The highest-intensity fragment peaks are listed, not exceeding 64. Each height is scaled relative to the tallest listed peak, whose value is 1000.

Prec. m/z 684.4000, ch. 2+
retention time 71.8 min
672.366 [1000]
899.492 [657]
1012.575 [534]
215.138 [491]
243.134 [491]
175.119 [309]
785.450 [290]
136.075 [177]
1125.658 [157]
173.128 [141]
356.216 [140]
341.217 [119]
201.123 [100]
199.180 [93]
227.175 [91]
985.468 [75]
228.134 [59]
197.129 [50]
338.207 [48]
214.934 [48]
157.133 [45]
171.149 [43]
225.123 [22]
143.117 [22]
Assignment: EIIINLPATVER
Conf.: moderate, 65%
Other contenders: EIILNLPATVER - very weak, 30%
I/L variants: identical fragment masses.
Fragment annotation, taking the likeliest candidate: 175.119 = y1; 672.366 = y6; 785.450 = y7; 899.492 = y8; 1012.575 = y9; 1125.658 = y10; 243.134 = b2; 356.216 = b3; 225.123 = b2-H2O; 338.207 = b3-H2O; 215.138 = a2; 173.128 = internal TV-CO; 199.180 = internal II-CO; 201.123 = internal TV; 227.175 = internal II; 228.134 = internal IN; 341.217 = internal IIN

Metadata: Experimental condition: organism: Homo sapiens (ancient); material: dental calculus; extract: demineralized, SP3 protein extraction. Cleavage enzyme: trypsin. Note that the instrument was Q Exactive.